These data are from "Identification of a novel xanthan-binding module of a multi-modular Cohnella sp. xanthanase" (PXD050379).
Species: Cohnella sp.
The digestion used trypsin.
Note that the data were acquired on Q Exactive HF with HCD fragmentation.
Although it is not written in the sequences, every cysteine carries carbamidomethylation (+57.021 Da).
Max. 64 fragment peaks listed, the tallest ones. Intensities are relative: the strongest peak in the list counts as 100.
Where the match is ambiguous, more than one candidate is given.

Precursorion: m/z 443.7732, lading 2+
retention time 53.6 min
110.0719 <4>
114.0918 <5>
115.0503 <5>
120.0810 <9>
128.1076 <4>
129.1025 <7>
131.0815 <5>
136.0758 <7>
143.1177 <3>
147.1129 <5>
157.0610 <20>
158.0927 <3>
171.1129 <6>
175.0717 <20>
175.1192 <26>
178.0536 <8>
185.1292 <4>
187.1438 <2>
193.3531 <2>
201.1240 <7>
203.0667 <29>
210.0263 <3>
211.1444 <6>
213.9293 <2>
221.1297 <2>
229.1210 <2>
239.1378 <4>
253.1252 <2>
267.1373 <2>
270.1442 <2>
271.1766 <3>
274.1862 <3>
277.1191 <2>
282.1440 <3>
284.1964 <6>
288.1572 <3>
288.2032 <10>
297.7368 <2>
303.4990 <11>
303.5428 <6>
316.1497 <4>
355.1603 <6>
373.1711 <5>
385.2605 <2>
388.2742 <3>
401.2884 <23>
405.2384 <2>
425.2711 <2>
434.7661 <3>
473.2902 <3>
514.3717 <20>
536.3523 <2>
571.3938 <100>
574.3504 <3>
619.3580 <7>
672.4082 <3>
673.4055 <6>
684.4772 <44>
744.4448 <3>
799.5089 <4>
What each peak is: 175.12 -> y(1) +R; 288.20 -> y(2) +L; 401.29 -> y(3) +L; 514.37 -> y(4) +L; 571.39 -> y(5) +G; 684.48 -> y(6) +L; 799.51 -> y(7) +D; 203.07 -> b(2) +SD; 316.15 -> b(3) +L; 373.17 -> b(4) +G; 158.09 -> y(1)-NH3; 271.18 -> y(2)-NH3; 355.16 -> b(4)-H2O; 175.07 -> a(2); 288.16 -> a(3); 434.77 -> precursor-H2O^2; 143.12 -> LG-CO internal; 171.11 -> LG internal; 284.20 -> LGL internal
Assignment: SDLGLLLR [0.99]
Modifications: none
Elemental formula: C39H71N11O12
Calculated mass: 885.5284 Da
Source protein: Helix-turn-helix domain-containing protein (KB449_14290, A0ABT6TH33)
Position in protein: 2-9
Precursor neutral mass: 885.532 Da